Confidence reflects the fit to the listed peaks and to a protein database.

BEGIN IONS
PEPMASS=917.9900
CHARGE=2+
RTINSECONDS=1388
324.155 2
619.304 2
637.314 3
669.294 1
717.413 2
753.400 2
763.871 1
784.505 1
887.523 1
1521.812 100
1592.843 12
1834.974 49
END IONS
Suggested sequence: ELAPPEPVDGLLEITNK (0.90)
Calculated mass: 1833.9724 Da
Explained intensity: 97%
Protein: Transcription termination factor Rho (rho, B2UQ10)
Observed mass: 1833.965 Da
Residues whose order the peaks leave open: E1-L2, P4-E6, P7-D9, G10-L11, L12-K17
Assigned peaks:
717.41	y6
887.52	y8
1521.81	y14
1592.84	y15
637.31	b6
619.30	b6-H2O
1834.97	p
324.16	int. PPE

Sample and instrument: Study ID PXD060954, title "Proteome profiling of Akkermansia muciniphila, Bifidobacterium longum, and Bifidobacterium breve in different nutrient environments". Source organism: Akkermansia muciniphila ATCC BAA-835. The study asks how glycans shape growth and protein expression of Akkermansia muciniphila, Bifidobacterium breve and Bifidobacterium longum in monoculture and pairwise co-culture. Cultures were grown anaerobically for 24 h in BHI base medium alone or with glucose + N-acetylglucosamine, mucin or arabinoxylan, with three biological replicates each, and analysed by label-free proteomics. Cell pellets lysed in 8 M urea, reduced, FASP alkylation and trypsin digestion, C18 ZipTip desalting; nanoElute C18 (25 cm Aurora) separation on a timsTOF Pro in positive DDA-PASEF mode; spectral counting (NSAF) quantification. Recorded for this sample: strain: ATCC BAA-835; treatment: monoculture; medium: BHI base medium; material: cell pellet; time: 24 h. Protease used: trypsin. Mass spectrometer: timsTOF Pro.